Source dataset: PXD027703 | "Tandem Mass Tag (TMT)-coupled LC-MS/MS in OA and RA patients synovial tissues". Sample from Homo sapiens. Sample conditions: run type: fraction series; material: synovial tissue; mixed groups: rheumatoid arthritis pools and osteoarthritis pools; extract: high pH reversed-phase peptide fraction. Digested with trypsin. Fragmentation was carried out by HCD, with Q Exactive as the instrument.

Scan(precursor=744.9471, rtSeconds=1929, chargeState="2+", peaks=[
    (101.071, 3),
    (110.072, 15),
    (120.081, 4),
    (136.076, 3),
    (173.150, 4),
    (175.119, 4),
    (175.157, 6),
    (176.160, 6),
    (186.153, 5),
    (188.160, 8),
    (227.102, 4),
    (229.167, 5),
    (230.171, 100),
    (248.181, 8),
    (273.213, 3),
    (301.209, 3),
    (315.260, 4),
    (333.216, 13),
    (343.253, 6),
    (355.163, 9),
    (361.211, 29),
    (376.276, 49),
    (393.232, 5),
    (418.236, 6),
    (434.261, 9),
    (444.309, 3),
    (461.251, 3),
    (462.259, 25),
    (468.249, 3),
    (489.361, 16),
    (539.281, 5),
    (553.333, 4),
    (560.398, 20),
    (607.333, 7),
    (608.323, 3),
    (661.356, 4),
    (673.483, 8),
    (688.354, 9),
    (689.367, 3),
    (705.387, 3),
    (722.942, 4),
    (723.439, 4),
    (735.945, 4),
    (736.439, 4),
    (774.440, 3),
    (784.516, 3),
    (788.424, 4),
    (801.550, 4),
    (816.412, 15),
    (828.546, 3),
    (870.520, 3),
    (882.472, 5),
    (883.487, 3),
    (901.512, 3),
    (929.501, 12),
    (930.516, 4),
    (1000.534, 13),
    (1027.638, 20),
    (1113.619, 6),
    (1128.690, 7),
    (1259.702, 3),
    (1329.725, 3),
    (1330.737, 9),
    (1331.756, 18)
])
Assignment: [+229.1629]-MTPEQLAIK[+229.1629]
How sure: 99%
Modifications: a TMT 6/10/11-plex tag on the N-terminus and a TMT 6/10/11-plex tag on K9
Calculated monoisotopic mass: 1487.8787 Da
Precursor error: +0.6 ppm
Neutral mass: 1487.880 Da
Residues whose order the peaks leave open: P3-E4
Assigned peaks:
y1	376.276
y2	489.361
y3	560.398
y4	673.483
y7	1027.638
y8	1128.690
b1	361.211
b2	462.259
b4	688.354
b5	816.412
b6	929.501
b7	1000.534
b8	1113.619
y5-NH3	784.516
a1	333.216
a2	434.261
a5	788.424
p-H2O 2+	735.945
p-NH3 2+	736.439
internal-PE	227.102
internal-PEQ	355.163
internal-PEQL	468.249
internal-PEQLA	539.281
Imm-Q	101.071
cleaved tag	230.171